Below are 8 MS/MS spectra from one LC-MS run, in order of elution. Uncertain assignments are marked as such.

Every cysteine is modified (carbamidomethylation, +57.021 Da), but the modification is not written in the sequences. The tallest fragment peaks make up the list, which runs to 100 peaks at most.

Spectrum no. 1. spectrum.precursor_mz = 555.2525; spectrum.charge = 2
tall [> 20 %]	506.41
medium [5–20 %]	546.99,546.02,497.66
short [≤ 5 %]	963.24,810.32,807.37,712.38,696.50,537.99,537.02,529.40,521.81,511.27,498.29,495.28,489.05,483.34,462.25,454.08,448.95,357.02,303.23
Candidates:
- DAINS(+79.97)PERK, probability 99%
Mass error: -0.9 ppm; Bond coverage: 4 of 8; Order not shown by the fragments: A2-I3, N4-S5, P6-E7, R8-K9
Marked peaks:
y2	303.23
y8-H3PO4++	448.95
b5-H3PO4	483.34
y8++	497.66
parent-H3PO4++	506.41
y4	529.40
y6-H3PO4	712.38
b7	807.37
y6	810.32

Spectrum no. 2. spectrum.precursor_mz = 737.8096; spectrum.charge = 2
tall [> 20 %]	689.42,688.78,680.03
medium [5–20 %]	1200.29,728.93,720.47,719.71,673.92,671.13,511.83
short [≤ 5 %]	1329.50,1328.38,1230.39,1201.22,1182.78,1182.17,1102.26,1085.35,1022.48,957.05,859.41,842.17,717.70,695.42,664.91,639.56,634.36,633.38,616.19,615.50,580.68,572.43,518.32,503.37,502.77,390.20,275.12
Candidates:
- (-17.03)-QSSS(+79.97)PYEDKDKK, probability 45%
- (-17.03)-QS(+79.97)SSPYEDKDKK, probability 30%
- (-17.03)-QSS(+79.97)SPYEDKDKK, probability 20%
Too few site-determining ions to place the modification firmly.
Marked peaks for the first candidate:
y2	275.12
y3	390.20
y8++	511.83
y4	518.32
y5	633.38
y5 isotope	634.36
parent-H3PO4++	688.78
parent-H2O++	728.93
b7	842.17
b8-H3PO4	859.41
b9	1085.35
b10-H3PO4	1102.26
b10	1200.29
b10 isotope	1201.22
b11-H3PO4	1230.39
b11	1328.38
b11 isotope	1329.50

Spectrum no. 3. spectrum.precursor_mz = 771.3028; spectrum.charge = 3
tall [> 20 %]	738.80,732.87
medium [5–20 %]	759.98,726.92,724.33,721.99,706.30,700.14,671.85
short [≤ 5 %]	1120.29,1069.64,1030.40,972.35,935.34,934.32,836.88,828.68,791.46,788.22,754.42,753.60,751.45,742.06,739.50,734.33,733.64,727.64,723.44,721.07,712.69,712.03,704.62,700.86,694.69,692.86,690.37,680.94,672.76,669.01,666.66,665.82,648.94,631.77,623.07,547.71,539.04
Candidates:
- NSS(+79.97)RDS(+79.97)GRGDSVSDNGSEAVR, probability 50%
- NS(+79.97)SRDS(+79.97)GRGDSVSDNGSEAVR, probability 35%
- something unlisted, probability 15%
Too few site-determining ions to place the modification firmly.
Marked peaks for the first candidate:
y18+++	648.94
y19-H3PO4+++	671.85
y19+++	704.62
b13-H2O++	724.33
b13++	732.87
parent-H3PO4+++	738.80
y15++	753.60
y16++	836.88
y9	934.32

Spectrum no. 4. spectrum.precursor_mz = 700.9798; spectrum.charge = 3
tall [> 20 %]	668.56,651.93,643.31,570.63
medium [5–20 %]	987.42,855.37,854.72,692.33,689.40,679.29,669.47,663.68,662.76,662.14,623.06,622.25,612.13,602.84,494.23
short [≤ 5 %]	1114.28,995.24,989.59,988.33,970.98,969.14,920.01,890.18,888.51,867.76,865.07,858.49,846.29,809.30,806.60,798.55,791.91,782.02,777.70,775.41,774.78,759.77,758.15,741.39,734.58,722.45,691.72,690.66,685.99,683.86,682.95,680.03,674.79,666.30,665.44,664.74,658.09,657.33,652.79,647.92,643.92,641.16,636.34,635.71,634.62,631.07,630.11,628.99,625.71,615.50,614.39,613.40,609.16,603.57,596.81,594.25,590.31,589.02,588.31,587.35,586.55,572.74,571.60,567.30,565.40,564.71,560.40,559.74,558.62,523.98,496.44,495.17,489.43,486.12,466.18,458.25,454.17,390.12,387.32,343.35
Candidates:
- (-17.03)-QNS(+79.97)PPVGDKKPDQEQNEK, probability 99%
Mass error: +0.7 ppm; Bond coverage: 6 of 17; Order not shown by the fragments: Q1-S3, P5-G7, P11-D12, Q13-K18
Marked peaks:
y15+++	570.63
y10++	622.25
b12++	663.68
parent-H3PO4+++	668.56
y11++	680.03
y6	775.41
y14++	806.60
y15++	855.37
y8	987.42
y8 isotope	988.33

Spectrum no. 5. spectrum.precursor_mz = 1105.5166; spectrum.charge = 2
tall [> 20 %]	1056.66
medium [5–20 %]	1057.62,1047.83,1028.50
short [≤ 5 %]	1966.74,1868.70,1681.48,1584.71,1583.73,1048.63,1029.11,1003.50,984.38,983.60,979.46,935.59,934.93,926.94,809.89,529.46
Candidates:
- GPRPPNQQQPIEGS(+79.97)DGVEPK, probability 60%
- something unlisted, probability 40%
Marked peaks:
b18-H3PO4++	934.93
b18++	984.38
b9	1003.50
parent-H3PO4++	1056.66
b15-H3PO4	1583.73
b15-H3PO4 isotope	1584.71
b18-H3PO4	1868.70
b18	1966.74

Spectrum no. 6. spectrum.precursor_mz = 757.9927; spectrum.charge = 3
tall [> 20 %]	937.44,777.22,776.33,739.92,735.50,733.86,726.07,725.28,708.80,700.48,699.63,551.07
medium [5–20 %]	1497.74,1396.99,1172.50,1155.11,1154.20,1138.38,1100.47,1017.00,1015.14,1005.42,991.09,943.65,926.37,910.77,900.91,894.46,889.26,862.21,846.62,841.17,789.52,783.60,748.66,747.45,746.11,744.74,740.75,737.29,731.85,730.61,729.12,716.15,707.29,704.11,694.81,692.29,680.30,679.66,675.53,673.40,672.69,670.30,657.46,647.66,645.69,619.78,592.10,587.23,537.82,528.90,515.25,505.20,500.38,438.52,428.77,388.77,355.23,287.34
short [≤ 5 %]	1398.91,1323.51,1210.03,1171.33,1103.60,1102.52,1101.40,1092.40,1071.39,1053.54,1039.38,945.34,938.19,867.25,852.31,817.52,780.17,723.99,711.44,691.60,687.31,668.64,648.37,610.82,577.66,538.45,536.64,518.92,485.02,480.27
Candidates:
- NHLS(+79.97)PQEGGATPQVPSPCCR, probability 90%
- NHLSPQEGGAT(+79.97)PQVPSPCCR, probability 10%
Too few site-determining ions to place the modification firmly.
Mass error: +0.0 ppm; Bond coverage: 5 of 19; Order not shown by the fragments: N1-A10, P12-Q13, P15-S16, P17-R20
Marked peaks for the first candidate:
y6++	388.77
y7++	438.52
b4-NH3	515.25
b11-H3PO4++	537.82
y9++	551.07
y4	592.10
b13++	699.63
parent-H3PO4+++	725.28
b14-H2O++	739.92
b15-H3PO4++ or b14++	748.66
y6	776.33
y6 isotope	777.22
b16++	841.17
b8-NH3	926.37
b10	1071.39
y9	1100.47
y9 isotope	1101.40
b11	1172.50

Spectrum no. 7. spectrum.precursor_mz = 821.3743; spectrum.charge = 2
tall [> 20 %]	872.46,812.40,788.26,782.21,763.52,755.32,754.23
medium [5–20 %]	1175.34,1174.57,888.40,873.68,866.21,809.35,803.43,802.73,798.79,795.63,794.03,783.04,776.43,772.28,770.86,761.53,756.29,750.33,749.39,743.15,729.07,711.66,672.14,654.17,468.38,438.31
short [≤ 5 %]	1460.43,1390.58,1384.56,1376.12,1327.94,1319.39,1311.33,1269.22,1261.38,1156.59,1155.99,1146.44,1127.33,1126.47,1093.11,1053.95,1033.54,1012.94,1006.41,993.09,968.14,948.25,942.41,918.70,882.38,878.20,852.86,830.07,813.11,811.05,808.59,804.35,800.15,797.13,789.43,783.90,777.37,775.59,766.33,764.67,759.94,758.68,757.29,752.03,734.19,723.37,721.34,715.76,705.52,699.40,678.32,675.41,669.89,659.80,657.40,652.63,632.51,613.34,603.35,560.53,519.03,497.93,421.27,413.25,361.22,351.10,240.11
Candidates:
- EKEESS(+79.97)PPPISFSK, probability 85%
- EKEES(+79.97)SPPPISFSK, probability 5%
Too few site-determining ions to place the modification firmly.
Mass error: +0.3 ppm; Bond coverage: 5 of 13; Order not shown by the fragments: E1-K2, S5-S6, P9-I10, S11-K14
Marked peaks for the first candidate:
y4	468.38
b6-H3PO4	672.14
y6	678.32
parent-H3PO4++	772.28
parent-H2O++	812.40
b8-H3PO4	866.21
y8	872.46
y10	1126.47
y10 isotope	1127.33
b10-H2O	1156.59
b10	1174.57
y12	1384.56
b12-H2O	1390.58

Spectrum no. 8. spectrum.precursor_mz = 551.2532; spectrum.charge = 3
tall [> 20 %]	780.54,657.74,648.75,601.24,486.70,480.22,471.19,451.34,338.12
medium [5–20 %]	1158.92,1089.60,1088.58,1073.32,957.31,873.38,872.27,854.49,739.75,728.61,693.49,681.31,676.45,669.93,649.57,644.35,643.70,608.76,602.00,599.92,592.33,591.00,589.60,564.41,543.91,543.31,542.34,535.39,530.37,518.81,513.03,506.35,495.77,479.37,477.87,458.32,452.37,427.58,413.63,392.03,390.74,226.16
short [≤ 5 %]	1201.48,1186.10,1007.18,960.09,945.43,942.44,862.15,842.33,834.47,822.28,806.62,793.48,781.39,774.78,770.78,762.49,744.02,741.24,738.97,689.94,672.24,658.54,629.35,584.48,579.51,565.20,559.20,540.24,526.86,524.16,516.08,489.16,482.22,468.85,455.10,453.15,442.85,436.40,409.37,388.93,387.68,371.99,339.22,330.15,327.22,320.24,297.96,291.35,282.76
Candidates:
- KSS(+79.97)CESISELLYR, probability 40%
- KS(+79.97)SCESISELLYR, probability 30%
- KSSCES(+79.97)ISELLYR, probability 25%
Too few site-determining ions to place the modification firmly.
Marked peaks for the first candidate:
y2-H2O	320.24
y2	338.12
b7-H3PO4++	387.68
y6++	390.74
y3	451.34
y3 isotope	452.37
b8-H2O++	471.19
b8++	480.22
b9-H3PO4++	495.77
parent-H3PO4+++	518.81
y4	564.41
b10-H2O++	592.33
b10++	601.24
b11-H3PO4++	608.76
a5	644.35
b11++	657.74
y11-H3PO4++	669.93
b5	672.24
y5-NH3	676.45
y5	693.49
y6	780.54
y6 isotope	781.39
b7	872.27
b9	1088.58
b10	1201.48

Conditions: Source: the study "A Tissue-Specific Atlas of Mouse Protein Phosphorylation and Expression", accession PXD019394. The sample material stems from Mus musculus. Part of a tissue atlas of mouse protein expression and phosphorylation across nine tissues. These runs hold brain protein expression profiled by GeLC-MS, with 12 gel slices, and testis phosphoproteome profiled by SCX fractionation and IMAC enrichment, with 12 fractions each injected twice. The protein sample was treated with trypsin for digestion. Spectra were recorded on LTQ Orbitrap using CID fragmentation. Fragments were measured at unit resolution, so match them within 0.5 m/z.